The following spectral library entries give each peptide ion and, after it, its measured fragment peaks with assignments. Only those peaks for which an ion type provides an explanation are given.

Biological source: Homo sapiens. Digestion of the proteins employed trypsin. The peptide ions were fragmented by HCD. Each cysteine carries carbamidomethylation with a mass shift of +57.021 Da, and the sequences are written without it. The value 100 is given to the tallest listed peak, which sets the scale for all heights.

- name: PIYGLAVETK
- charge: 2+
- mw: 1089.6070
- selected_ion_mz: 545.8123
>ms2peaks
102.056 <13> = Imm-E
129.103 <7> = y1-H2O
130.086 <3> = y1-NH3
136.076 <12> = Imm-Y
143.118 <1> = internal GL-CO
147.113 <4> = y1
171.113 <2> = internal GL
183.150 <100> = a2
201.124 <20> = internal VE-CO
211.109 <8> = internal VE-H2O
211.144 <35> = b2
229.119 <4> = internal VE
230.151 <2> = y2-H2O
242.150 <3> = internal GLA
248.161 <14> = y2
334.177 <4> = internal IYG
341.219 <2> = internal GLAV
359.193 <7> = y3-H2O
374.209 <4> = b3
377.204 <8> = y3
405.214 <6> = internal YGLA
431.232 <4> = b4
476.274 <9> = y4
615.352 <3> = b6
660.391 <5> = y6
717.416 <20> = y7
862.463 <3> = y8-H2O
880.478 <64> = y8
993.560 <10> = y9
Confidence in the match: 0.99